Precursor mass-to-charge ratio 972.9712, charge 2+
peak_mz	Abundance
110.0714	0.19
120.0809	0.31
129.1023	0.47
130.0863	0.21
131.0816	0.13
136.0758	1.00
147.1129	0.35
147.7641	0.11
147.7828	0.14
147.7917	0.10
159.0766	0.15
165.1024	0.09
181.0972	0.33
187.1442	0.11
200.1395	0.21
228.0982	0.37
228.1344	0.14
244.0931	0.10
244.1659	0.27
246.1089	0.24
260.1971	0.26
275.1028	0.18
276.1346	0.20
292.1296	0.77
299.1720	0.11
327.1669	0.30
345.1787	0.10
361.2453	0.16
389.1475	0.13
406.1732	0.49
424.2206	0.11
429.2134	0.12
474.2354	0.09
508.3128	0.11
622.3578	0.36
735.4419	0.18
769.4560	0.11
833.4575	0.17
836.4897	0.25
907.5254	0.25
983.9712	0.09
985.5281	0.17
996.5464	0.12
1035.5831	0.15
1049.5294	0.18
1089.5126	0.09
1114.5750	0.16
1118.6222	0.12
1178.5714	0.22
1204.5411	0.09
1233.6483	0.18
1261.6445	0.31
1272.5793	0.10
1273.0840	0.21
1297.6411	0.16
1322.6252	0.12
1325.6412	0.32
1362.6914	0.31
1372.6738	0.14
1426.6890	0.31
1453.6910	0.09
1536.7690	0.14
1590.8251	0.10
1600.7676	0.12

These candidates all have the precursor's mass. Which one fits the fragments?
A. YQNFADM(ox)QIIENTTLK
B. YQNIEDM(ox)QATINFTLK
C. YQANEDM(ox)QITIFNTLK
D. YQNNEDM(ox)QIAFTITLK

Answer: B
Matching b and y ions: 5 for A, 13 for B, 7 for C and 5 for D.

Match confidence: 0.99
Annotation: 147.1129 = y1, 260.1971 = y2, 361.2453 = y3, 508.3128 = y4, 622.3578 = y5, 735.4419 = y6, 836.4897 = y7, 907.5254 = y8, 1035.5831 = y9, 1297.6411 = y11, 1426.6890 = y12, 292.1296 = b2, 406.1732 = b3, 129.1023 = y1-H2O, 130.0863 = y1-NH3, 1118.6222 = y10-CH4SO, 1233.6483 = y11-CH4SO, 1362.6914 = y12-CH4SO, 275.1028 = b2-NH3, 389.1475 = b3-NH3, 200.1395 = int. NI-CO, 228.1344 = int. NI, 120.0809 = immonium F, 136.0758 = immonium Y